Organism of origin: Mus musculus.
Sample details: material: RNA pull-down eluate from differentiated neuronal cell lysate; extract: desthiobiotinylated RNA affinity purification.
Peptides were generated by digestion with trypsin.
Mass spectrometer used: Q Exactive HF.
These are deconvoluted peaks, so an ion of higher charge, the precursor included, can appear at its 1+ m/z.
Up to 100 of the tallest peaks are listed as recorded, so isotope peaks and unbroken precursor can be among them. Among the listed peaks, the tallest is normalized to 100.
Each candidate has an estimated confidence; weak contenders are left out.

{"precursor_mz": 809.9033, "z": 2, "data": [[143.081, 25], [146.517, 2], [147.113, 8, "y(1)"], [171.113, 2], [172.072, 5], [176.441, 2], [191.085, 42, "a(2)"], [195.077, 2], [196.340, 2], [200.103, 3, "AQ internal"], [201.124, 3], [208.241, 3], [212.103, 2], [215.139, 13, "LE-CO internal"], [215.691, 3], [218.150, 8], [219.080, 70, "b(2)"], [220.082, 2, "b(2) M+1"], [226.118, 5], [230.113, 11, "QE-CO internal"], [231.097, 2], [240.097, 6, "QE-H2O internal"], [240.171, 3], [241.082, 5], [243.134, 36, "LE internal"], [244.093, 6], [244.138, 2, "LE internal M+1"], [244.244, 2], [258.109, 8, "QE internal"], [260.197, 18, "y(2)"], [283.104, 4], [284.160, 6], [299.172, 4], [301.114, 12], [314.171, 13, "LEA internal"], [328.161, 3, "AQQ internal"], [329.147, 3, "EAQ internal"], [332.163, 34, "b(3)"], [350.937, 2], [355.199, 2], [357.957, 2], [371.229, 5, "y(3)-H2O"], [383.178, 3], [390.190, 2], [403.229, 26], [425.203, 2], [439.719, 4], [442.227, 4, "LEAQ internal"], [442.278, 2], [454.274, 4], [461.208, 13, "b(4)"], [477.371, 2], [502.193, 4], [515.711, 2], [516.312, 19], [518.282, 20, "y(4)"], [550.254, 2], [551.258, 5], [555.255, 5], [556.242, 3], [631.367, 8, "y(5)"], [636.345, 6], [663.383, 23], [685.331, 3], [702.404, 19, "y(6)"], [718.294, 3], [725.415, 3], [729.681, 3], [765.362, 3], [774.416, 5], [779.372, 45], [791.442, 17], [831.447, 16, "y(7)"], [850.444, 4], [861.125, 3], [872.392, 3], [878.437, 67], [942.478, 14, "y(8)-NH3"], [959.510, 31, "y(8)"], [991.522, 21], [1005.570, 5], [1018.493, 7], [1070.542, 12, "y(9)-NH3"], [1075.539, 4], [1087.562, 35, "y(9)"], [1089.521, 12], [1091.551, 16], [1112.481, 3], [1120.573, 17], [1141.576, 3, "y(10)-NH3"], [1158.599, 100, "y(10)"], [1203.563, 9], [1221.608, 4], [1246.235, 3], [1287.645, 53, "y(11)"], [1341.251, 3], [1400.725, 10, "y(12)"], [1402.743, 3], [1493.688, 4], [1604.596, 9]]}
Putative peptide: SMLEAQQEALEELK
Assignment confidence: secure
Chemical formula: C68H115N17O26S
Calculated monoisotopic mass: 1617.7920 Da
Protein's organism: Mus musculus
Neutral mass: 1617.792 Da
Order not fixed by the main ion series: S1-M2